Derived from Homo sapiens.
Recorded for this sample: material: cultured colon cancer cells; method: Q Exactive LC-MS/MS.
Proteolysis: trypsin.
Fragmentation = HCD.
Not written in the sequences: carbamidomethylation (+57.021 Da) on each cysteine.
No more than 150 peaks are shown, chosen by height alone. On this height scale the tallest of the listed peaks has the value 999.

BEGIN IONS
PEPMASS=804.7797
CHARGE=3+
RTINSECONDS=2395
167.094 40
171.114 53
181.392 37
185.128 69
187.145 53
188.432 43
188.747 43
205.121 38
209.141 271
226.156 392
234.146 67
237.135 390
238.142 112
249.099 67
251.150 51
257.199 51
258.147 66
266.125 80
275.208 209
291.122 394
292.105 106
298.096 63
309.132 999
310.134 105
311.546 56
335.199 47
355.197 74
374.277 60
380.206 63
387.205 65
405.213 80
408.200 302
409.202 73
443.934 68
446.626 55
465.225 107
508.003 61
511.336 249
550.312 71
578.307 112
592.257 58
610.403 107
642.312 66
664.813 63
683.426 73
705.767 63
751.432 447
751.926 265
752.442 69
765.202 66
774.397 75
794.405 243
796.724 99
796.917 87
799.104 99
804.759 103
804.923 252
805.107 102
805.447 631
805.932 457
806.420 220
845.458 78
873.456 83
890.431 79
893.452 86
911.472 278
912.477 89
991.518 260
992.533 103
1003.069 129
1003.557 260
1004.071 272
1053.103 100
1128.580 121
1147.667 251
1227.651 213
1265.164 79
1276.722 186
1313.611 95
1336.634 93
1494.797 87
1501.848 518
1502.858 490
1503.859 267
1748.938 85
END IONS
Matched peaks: y2 at 275.208, y3 at 374.277, y4 at 511.336, y5 at 610.403, y10 at 1147.667, y11 at 1276.722, y13 at 1501.848, y13 2+ at 751.432, y18 2+ at 1003.069, b3 at 309.132, b4 at 408.200, b5 at 465.225, b6 at 578.307, b9 at 911.472, y2-H2O at 257.199, b3-H2O at 291.122, b3-NH3 at 292.105, b8-H2O at 794.405, a4 at 380.206, a6 at 550.312, p-NH3 3+ at 799.104, int(GI) at 171.114, int(HV-CO) at 209.141, int(PK) at 226.156, int(HV) at 237.135, int(HL) at 251.150, int(KE) at 258.147, int(PKE) at 355.197, int(GISF) at 405.213, int(PKETGE) at 642.312, b3 isotope at 310.134, b4 isotope at 409.202, b9 isotope at 912.477, y13 isotope at 1502.858, y13 2nd isotope at 1503.859
Putative peptide: NGHVGISFVPKETGEHLVHVKK
ID confidence: 99%
Mods: none
Chemical formula: C109H174N32O30
Precursor error: +4.1 ppm
Protein: Filamin-A (FLNA, P21333)
Protein positions: 2004-2025
Protein's organism: Homo sapiens
Observed mass: 2411.317 Da
Order not shown by the fragments: N1-H3, S7-V9, P10-K11, T13-L17